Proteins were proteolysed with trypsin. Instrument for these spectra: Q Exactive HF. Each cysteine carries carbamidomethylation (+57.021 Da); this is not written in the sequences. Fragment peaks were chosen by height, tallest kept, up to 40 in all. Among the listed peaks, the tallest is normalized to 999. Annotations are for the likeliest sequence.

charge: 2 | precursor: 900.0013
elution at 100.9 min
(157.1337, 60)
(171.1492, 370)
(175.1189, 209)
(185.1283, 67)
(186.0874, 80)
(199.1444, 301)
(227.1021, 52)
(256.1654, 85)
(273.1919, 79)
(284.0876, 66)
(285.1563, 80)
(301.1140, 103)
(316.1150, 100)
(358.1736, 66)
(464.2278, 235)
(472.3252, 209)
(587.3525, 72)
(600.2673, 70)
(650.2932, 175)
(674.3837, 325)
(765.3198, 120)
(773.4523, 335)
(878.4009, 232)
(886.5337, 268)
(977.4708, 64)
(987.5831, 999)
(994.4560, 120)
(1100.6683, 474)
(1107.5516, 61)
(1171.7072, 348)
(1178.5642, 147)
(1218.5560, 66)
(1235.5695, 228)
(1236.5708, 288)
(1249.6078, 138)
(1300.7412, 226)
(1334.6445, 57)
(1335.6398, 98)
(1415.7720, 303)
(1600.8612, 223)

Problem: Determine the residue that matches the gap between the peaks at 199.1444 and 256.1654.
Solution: Observed difference: 57.0210. Matching residue: glycine (G). Residue mass: 57.0215.

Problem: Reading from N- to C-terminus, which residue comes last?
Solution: R, that is, arginine.

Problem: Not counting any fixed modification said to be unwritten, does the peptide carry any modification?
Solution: No, none.

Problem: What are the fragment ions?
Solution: 175.1189 -> y1; 472.3252 -> y4; 587.3525 -> y5; 674.3837 -> y6; 773.4523 -> y7; 886.5337 -> y8; 987.5831 -> y9; 1100.6683 -> y10; 1171.7072 -> y11; 1300.7412 -> y12; 1415.7720 -> y13; 1600.8612 -> y15; 199.1444 -> b2; 256.1654 -> b3; 171.1492 -> a2; 157.1337 -> internal AI-CO; 185.1283 -> internal AI; 186.0874 -> internal GQ; 285.1563 -> internal VGQ; 301.1140 -> internal GQD; 316.1150 -> internal DEA

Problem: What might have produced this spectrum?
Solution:
#1 VVGQDEAITLVSDAIIR: confident